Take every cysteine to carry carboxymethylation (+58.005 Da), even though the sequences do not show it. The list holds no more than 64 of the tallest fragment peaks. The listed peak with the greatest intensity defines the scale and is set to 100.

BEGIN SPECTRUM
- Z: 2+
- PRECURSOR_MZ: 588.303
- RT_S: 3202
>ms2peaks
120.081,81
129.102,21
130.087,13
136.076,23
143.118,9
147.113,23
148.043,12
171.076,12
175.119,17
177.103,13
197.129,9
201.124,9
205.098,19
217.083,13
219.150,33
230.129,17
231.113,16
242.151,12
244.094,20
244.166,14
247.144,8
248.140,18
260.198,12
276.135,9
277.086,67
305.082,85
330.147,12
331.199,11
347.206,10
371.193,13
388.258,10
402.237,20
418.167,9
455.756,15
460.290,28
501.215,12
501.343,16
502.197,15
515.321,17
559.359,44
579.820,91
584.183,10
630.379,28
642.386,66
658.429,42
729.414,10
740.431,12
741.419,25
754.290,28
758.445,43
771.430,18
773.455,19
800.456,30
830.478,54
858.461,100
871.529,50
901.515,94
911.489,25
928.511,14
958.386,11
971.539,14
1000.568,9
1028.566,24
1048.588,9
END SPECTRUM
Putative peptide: (+27.99)-M(+15.99)EIQEIQLK (0.75); (+27.99)-M(+15.99)ELQEIQLK (0.10)
These differ only by I and L, which have the same mass.
Measured neutral mass: 1174.591 Da
Identified fragments, taking the likeliest candidate:
y1: 147.113
y2: 260.198
y3: 388.258
y4: 501.343
y5: 630.379
y6: 758.445
y7: 871.529
y8: 1000.568
b2: 305.082
b3: 418.167
y1-H2O: 129.102
y1-NH3: 130.087
y6-H2O: 740.431
y6-NH3: 741.419
a1: 148.043
a2: 277.086
EIQ internal: 371.193

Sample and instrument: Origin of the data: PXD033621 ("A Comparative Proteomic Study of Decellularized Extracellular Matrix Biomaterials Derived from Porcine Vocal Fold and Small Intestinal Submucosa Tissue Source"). Organism of origin: Sus scrofa. Recorded for this sample: material: vocal fold; treatment: decellularized. The protein sample was treated with trypsin for digestion. Instrument of acquisition: Orbitrap Fusion.